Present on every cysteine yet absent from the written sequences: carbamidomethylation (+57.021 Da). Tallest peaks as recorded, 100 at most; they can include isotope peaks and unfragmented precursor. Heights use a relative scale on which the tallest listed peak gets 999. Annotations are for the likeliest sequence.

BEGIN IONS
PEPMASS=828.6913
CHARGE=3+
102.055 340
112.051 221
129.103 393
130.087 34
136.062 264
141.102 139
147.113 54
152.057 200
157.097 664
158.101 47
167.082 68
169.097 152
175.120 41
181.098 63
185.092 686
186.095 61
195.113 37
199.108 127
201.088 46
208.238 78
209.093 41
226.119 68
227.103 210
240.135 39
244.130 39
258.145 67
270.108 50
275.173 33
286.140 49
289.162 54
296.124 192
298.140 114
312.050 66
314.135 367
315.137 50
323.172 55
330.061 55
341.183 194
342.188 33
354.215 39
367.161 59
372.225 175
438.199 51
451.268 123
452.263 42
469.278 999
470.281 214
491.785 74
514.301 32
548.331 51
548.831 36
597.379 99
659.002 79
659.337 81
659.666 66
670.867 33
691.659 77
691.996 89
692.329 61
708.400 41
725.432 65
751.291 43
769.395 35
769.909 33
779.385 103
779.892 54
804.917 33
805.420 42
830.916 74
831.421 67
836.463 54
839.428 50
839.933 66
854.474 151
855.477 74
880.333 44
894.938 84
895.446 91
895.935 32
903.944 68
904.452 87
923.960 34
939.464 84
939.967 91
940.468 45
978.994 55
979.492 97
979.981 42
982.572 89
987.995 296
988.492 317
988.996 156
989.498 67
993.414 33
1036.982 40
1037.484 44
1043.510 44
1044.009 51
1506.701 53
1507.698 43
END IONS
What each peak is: y1 +K = 147.11 | y2 +Q = 275.17 | y3 +P = 372.23 | y4 +P = 469.28 | y5 +K = 597.38 | y6 +Q = 725.43 | y7 +E = 854.47 | y8 +K = 982.57 | y8^2 = 491.79 | y9^2 +L = 548.33 | b2 +SP = 185.09 | b3 +E = 314.14 | b15^2 = 880.33 | y1-H2O = 129.10 | y1-NH3 = 130.09 | y2-NH3 = 258.15 | y3-H2O = 354.22 | y4-H2O = 451.27 | y6-NH3 = 708.40 | y7-H2O = 836.46 | y13-H3PO4^2 = 769.40 | y14-H3PO4^2 = 804.92 | y16-NH3^2 = 993.41 | y18-H3PO4^2 = 1036.98 | b2-H2O = 167.08 | b3-H2O = 296.12 | a2 = 157.10 | a3 = 286.14 | internal-PA-CO = 141.10 | internal-PA = 169.10 | internal-PP = 195.11 | internal-PE-CO = 199.11 | internal-AE = 201.09 | internal-PE-H2O = 209.09 | internal-PQ = 226.12 | internal-PE = 227.10 | internal-EPA = 298.14 | internal-PPQ = 323.17 | internal-KEQK = 514.30 | immonium E = 102.06 | a2 M+1 = 158.10 | b2 M+1 = 186.10 | b3 M+1 = 315.14 | y4 M+1 = 470.28 | y9^2 M+1 = 548.83 | y14-H3PO4^2 M+1 = 805.42 | y7 M+1 = 855.48 | y18-H3PO4^2 M+1 = 1037.48
Assignment: SPEPAES[+79.9663]AS[+79.9663]EDELKEQKPPQK (secure)
Modified residues: phosphorylation on S7 and phosphorylation on S9 | Calculated mass: 2483.0506 Da | Precursor mass error: +0.6 ppm | Bond coverage: 11 of 20 | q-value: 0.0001 | Source protein: SGS-domain-containing protein (NCU01118, F5HGH3) | Protein positions: 209-229 | Species: Neurospora crassa | Measured neutral mass: 2483.052 Da

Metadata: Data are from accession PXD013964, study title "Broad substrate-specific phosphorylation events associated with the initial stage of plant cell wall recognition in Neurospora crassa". The sample was obtained from Neurospora crassa. Experimental condition: strain: FGSC 2489; genotype: wild type; medium: Vogel's salts, pre-grown on 2% sucrose; treatment: D-xylose; dose: 2 mM; time: 2 minute; extract: IMAC phosphopeptide enrichment. Digest: trypsin. Spectra were acquired on Q Exactive.